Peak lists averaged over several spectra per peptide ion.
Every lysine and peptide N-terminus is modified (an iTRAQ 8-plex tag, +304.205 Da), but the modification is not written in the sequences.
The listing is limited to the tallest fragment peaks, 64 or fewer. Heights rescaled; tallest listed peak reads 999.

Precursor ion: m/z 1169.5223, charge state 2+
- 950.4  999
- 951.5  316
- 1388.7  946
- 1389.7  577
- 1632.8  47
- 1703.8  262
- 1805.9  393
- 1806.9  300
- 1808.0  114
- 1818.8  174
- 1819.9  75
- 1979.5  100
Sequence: TDDAGGEPPEFGAAADGDADR (60%) or something else (40%)
Identified fragments:
- 950.4  999 = b7
- 951.5  316 = b7 M+1
- 1388.7  946 = y14
- 1389.7  577 = y14 M+1
- 1632.8  47 = unknown
- 1703.8  262 = unknown
- 1805.9  393 = b16
- 1806.9  300 = b16 M+1
- 1808.0  114 = unknown
- 1818.8  174 = unknown
- 1819.9  75 = unknown
- 1979.5  100 = unknown

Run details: Species sampled: Arabidopsis thaliana. Fragment ions were generated by CID. Fragment masses are of low resolution, good to about 0.5 m/z.